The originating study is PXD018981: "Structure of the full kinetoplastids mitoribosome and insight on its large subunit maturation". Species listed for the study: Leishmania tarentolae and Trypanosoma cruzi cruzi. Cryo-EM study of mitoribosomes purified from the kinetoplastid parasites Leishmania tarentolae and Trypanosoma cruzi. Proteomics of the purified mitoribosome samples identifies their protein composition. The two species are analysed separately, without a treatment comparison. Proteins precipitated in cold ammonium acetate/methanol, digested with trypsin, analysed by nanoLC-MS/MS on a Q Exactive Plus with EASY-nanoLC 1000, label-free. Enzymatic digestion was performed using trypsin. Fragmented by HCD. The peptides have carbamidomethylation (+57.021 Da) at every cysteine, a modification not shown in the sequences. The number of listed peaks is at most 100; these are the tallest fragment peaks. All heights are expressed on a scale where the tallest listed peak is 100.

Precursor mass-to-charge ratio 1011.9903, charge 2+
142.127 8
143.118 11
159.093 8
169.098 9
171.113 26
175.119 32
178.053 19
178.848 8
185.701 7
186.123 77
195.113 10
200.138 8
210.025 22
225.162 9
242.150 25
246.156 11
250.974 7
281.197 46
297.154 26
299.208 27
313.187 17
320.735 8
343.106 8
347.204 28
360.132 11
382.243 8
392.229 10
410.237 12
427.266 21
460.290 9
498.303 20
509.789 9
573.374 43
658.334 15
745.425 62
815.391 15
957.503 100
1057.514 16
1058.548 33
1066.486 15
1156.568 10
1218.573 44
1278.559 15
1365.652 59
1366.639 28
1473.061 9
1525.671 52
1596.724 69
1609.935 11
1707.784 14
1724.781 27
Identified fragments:
mz,ion
175.119,y1
246.156,y2
347.204,y3
460.290,y4
573.374,y5
745.425,y7
957.503,y9
1058.548,y10
1218.573,y11
1365.652,y12
1525.671,y13
1596.724,y14
1724.781,y15
186.123,b2
299.208,b3
427.266,b4
498.303,b5
658.334,b6
1066.486,b9
1278.559,b11
169.098,b2-NH3
281.197,b3-H2O
410.237,b4-NH3
242.150,int(IQ)
313.187,int(IQA)
360.132,int(QAC)
Possible peptides: {"GKIQACFCTPDGDLITAR": "almost certain"}
PTMs: only the fixed ones | Monoisotopic mass: 2021.9663 Da | Precursor error: -0.1 ppm | Protein's organism: Leishmania tarentolae | Measured neutral mass: 2021.966 Da